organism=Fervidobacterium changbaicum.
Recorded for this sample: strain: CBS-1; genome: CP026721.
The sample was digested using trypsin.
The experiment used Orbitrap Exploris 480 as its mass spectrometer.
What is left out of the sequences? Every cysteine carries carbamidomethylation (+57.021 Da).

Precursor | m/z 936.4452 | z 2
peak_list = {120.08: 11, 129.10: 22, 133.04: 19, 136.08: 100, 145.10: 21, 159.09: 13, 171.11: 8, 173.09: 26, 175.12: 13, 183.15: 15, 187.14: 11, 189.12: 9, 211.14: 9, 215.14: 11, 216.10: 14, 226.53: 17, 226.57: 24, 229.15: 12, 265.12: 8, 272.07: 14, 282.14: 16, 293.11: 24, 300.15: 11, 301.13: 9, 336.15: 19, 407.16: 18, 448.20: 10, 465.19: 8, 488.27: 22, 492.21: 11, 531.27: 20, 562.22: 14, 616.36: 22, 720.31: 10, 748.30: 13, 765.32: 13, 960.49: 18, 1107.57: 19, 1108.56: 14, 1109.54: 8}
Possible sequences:
  TAYENWFNTEKPTTIG (almost certain)
Calculated mass: 1870.8737 Da
Explained intensity: 71%
Backbone bonds with an ion: 8 of 15
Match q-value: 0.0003
Source protein: Type II secretion system protein (CBS1_09970, A0ABX5QTY4)
Location: 49-64
Species: Fervidobacterium changbaicum
Observed mass: 1870.876 Da
Specificity: one end was not made by the enzyme
Order not shown by the fragments: T1-A2, N5-W6, N8-E10, P12-T14, I15-G16
Fragment matches: {"y2": 189.12, "y5": 488.27, "y6": 616.36, "y9": 960.49, "y10": 1107.57, "b2": 173.09, "b3": 336.15, "b4": 465.19, "b6": 765.32, "y2-H2O": 171.11, "b5-NH3": 562.22, "b6-NH3": 748.30, "a2": 145.10, "int(TI-CO)": 187.14, "int(TI)": 215.14, "int(NT)": 216.10, "int(YE-CO)": 265.12, "int(PTT-H2O)": 282.14, "int(YE)": 293.11, "int(PTT)": 300.15, "int(NW)": 301.13, "int(YEN)": 407.16, "int(NWF)": 448.20, "int(FNTE)": 492.21, "immonium F": 120.08, "immonium Y": 136.08, "immonium W": 159.09}